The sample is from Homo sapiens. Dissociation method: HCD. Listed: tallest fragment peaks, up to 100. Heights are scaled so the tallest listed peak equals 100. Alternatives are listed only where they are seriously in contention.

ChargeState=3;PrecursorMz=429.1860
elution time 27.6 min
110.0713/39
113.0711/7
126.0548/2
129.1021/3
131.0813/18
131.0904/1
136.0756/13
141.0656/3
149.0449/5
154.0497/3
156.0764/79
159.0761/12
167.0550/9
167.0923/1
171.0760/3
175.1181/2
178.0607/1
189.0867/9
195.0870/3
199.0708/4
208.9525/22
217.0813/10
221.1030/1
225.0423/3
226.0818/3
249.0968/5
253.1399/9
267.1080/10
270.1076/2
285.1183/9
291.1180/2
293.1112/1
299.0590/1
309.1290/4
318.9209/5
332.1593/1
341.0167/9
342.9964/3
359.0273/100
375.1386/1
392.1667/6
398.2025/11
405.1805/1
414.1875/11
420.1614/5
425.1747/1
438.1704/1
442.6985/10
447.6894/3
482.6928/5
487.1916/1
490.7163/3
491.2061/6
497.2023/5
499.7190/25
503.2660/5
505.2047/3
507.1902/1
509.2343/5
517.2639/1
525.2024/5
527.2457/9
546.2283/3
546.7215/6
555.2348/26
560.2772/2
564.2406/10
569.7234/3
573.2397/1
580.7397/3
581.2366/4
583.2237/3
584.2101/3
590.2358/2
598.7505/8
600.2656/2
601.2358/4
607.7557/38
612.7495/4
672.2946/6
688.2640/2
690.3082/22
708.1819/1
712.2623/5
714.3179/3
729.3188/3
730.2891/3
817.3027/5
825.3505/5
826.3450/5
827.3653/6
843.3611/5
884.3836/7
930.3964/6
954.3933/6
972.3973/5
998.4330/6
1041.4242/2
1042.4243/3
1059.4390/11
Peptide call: ASENGHYELEH
Match confidence: 0.99
Competing matches: none found
PTMs: none
Bond coverage: 10 of 10
Source protein: Snurportin-1 (SNUPN, O95149)
Species: Homo sapiens
Neutral mass: 1284.536 Da
Fragment assignments:
156.0764 → y1
285.1183 → y2
398.2025 → y3
527.2457 → y4
690.3082 → y5
827.3653 → y6
414.1875 → y6 2+
884.3836 → y7
442.6985 → y7 2+
998.4330 → y8
499.7190 → y8 2+
564.2406 → y9 2+
607.7557 → y10 2+
159.0761 → b2
267.1080 → y2-H2O
509.2343 → y4-H2O
672.2946 → y5-H2O
405.1805 → y6-H2O 2+
490.7163 → y8-H2O 2+
491.2061 → y8-NH3 2+
555.2348 → y9-H2O 2+
598.7505 → y10-H2O 2+
141.0656 → b2-H2O
270.1076 → b3-H2O
131.0813 → a2
167.0923 → int. GH-CO
189.0867 → int. SE-CO
195.0870 → int. GH
199.0708 → int. SE-H2O
217.0813 → int. SE
293.1112 → int. YE
309.1290 → int. NGH
438.1704 → int. ENGH
487.1916 → int. GHYE
110.0713 → H immonium
136.0756 → Y immonium